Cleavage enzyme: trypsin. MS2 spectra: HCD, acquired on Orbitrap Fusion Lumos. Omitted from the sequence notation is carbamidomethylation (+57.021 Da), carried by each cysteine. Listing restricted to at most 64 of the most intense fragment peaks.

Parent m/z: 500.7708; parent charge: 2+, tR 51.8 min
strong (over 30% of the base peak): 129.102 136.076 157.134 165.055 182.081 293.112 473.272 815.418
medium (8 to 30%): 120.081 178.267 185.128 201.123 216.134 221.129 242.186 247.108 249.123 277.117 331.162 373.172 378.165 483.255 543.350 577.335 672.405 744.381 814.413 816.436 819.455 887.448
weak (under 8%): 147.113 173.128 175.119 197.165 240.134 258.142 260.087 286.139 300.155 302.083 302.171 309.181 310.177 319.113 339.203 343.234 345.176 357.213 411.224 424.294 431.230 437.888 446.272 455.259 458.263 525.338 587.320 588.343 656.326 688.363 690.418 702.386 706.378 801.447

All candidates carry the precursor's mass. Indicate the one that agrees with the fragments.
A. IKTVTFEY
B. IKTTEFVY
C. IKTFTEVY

Answer: A
Per candidate, the matched b and y ions number 7 for A, 5 for B and 5 for C.

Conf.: 99%
Fragment matches:
mz,ion
120.081,Imm-F
136.076,Imm-Y
182.081,y1
242.186,b2
293.112,y2-H2O
302.171,internal TVT
343.234,b3
378.165,internal TFE
424.294,b4-H2O
525.338,b5-H2O
543.350,b5
672.405,b6-H2O
690.418,b6
801.447,b7-H2O
819.455,b7
887.448,y7